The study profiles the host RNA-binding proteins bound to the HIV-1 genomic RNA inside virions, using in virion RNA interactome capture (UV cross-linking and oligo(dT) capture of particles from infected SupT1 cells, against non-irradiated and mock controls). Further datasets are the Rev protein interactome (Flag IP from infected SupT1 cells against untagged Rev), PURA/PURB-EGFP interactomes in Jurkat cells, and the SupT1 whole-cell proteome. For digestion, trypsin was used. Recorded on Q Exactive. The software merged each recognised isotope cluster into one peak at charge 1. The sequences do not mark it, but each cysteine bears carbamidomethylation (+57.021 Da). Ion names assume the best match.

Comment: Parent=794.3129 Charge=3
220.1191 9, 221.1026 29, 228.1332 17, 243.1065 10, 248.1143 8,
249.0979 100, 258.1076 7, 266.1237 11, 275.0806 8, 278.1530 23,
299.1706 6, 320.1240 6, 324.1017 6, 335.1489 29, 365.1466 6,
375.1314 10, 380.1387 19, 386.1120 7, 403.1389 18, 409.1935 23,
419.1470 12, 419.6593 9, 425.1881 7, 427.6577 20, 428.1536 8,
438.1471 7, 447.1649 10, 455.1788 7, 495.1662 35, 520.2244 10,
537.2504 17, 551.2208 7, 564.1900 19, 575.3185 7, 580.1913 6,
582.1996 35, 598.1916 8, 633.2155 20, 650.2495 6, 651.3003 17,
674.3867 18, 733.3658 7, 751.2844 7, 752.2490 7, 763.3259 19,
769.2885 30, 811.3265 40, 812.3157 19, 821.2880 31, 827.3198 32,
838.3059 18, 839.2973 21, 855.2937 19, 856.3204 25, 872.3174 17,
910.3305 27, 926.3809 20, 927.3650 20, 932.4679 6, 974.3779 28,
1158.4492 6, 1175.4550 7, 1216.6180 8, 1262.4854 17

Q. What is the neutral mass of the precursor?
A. Applying (m/z − 1.00728) × 3 yields 2379.917 Da.

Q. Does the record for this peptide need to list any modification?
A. Yes. The peptide carries the following: oxidation on M3.

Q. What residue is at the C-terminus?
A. K, that is, lysine.

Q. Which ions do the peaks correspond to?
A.
b2-H2O	248.1143
b2-NH3	249.0979
b2	266.1237
y2	278.1530
int. SNY	365.1466
int. CNQ	403.1389
y3	409.1935
y4-NH3	520.2244
y4	537.2504
b11-H2O 2+	551.2208
b5-NH3	598.1916
y5	651.3003
y6	811.3265
b8-H2O	872.3174
y17 2+	927.3650
y7	974.3779
y9-NH3	1158.4492
y9	1175.4550
y10	1262.4854

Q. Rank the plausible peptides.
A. {"QHM(+15.99)DSSTSAASSSNYCNQMMK": 0.99}

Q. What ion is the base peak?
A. That's b2-NH3 at m/z 249.0979, in other words the first 2 residues (QH), charge 1+ after loss of ammonia.

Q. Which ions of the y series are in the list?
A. y2, y3, y4, y5, y6, y7, y9, y10 and y17.